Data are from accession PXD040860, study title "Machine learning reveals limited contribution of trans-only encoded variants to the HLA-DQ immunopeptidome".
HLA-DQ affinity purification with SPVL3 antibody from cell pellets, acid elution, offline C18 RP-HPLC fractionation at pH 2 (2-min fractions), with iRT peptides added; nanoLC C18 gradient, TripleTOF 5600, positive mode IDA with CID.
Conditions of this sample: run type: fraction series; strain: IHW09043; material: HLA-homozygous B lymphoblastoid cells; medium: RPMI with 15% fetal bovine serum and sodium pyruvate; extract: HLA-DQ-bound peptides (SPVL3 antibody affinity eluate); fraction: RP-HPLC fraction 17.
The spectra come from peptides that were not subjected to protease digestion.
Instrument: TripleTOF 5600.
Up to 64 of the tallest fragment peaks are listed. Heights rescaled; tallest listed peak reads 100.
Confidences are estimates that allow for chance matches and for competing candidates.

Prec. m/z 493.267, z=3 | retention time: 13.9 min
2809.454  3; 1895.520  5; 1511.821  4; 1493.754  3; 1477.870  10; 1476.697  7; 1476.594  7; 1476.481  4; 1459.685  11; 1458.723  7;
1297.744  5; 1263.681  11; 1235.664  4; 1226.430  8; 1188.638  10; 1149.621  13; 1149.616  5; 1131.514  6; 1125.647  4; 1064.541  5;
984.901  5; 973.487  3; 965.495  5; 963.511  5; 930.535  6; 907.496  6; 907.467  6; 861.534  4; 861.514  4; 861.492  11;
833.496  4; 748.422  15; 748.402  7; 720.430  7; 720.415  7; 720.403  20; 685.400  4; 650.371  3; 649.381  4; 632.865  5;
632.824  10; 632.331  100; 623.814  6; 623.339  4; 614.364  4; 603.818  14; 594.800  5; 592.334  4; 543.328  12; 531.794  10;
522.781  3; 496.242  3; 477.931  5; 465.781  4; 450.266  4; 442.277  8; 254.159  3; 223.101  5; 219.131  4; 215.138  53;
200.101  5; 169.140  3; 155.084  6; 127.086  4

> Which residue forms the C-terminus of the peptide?
Valine, written V.

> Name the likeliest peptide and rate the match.
GAAVHRGVISNSGGPV
Confidence: 0.99
Other possibilities: none found

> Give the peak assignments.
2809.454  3 [?]; 1895.520  5 [?]; 1511.821  4 [?]; 1493.754  3 [?]; 1477.870  10 [?]; 1476.697  7 [?]; 1476.594  7 [?]; 1476.481  4 [?]; 1459.685  11 [?]; 1458.723  7 [?];
1297.744  5 [?]; 1263.681  11 [b14]; 1235.664  4 [a14]; 1226.430  8 [?]; 1188.638  10 [b13-H2O]; 1149.621  13 [?]; 1149.616  5 [b12]; 1131.514  6 [?]; 1125.647  4 [?]; 1064.541  5 [?];
984.901  5 [?]; 973.487  3 [?]; 965.495  5 [?]; 963.511  5 [?]; 930.535  6 [b10-H2O]; 907.496  6 [?]; 907.467  6 [?]; 861.534  4 [?]; 861.514  4 [b9]; 861.492  11 [?];
833.496  4 [?]; 748.422  15 [b8]; 748.402  7 [?]; 720.430  7 [a8]; 720.415  7 [?]; 720.403  20 [?]; 685.400  4 [?]; 650.371  3 [?]; 649.381  4 [?]; 632.865  5 [?];
632.824  10 [b14^2+ isotope]; 632.331  100 [b14^2+]; 623.814  6 [b14-NH3^2+]; 623.339  4 [b14-H2O^2+]; 614.364  4 [?]; 603.818  14 [b13^2+]; 594.800  5 [b13-H2O^2+]; 592.334  4 [b6]; 543.328  12 [?]; 531.794  10 [b11^2+];
522.781  3 [b11-H2O^2+]; 496.242  3 [?]; 477.931  5 [?]; 465.781  4 [?]; 450.266  4 [?]; 442.277  8 [?]; 254.159  3 [?]; 223.101  5 [?]; 219.131  4 [?]; 215.138  53 [y2];
200.101  5 [b3]; 169.140  3 [?]; 155.084  6 [GP internal]; 127.086  4 [GP-CO internal]

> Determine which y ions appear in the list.
y2.

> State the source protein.
Cochlin (COCH, O43405), residues 75 to 90.